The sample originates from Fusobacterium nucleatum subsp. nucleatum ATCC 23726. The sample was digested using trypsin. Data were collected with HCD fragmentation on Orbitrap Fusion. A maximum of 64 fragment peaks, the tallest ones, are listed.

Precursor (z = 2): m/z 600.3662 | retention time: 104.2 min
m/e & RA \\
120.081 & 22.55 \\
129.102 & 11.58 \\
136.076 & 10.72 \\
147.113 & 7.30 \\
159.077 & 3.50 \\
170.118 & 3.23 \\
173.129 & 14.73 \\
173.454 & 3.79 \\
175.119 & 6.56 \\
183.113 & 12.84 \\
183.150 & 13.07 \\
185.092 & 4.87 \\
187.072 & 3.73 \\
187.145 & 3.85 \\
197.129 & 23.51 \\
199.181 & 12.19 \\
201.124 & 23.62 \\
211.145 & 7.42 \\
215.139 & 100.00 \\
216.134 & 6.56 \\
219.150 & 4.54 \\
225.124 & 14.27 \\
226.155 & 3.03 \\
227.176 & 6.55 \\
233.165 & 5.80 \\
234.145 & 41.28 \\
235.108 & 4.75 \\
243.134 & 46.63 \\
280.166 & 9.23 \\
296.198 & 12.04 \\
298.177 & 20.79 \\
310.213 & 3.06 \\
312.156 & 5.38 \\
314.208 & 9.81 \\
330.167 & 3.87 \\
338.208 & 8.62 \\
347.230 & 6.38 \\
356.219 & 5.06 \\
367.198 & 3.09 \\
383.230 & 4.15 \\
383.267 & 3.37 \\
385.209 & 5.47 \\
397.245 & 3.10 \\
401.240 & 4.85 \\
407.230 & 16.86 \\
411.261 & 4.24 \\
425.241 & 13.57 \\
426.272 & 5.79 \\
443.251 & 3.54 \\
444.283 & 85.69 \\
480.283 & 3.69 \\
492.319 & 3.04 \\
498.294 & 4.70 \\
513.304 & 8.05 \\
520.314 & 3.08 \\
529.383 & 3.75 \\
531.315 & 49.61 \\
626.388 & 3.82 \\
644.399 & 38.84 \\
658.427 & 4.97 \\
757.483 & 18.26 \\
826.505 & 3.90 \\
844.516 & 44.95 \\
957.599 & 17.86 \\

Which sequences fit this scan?
ELLSLLSPISK
Estimated probability: 0.99
Also possible: n/a

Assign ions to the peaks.
129.10 y1-H2O, 147.11 y1, 173.13 int. LS-CO, 183.11 int. LS-H2O, 183.15 int. PI-CO, 185.09 int. SP, 199.18 int. LL-CO, 201.12 int. LS, 211.15 int. PI, 215.14 a2, 216.13 y2-H2O, 225.12 b2-H2O, 227.18 int. LL, 234.15 y2, 243.13 b2, 280.17 int. LSP-H2O, 296.20 int. LLS-H2O, 298.18 int. LSP, 314.21 int. LLS, 338.21 b3-H2O, 347.23 y3, 356.22 b3, 385.21 int. SPIS, 401.24 int. SLLS, 411.26 int. LLSP, 425.24 b4-H2O, 426.27 y4-H2O, 443.25 b4, 444.28 y4, 513.30 y5-H2O, 531.32 y5, 626.39 y6-H2O, 644.40 y6, 757.48 y7, 826.51 y8-H2O, 844.52 y8, 957.60 y9

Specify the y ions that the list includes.
y1, y2, y3, y4, y5, y6, y7, y8 and y9.

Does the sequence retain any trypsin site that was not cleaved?
The peptide contains none.

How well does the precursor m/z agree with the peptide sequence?
Referenced to the computed m/z of 600.3659, the error is +0.5 ppm.

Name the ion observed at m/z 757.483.
The m/z 757.483 peak is y7, meaning the last 7 residues (LLSPISK), charge 1+.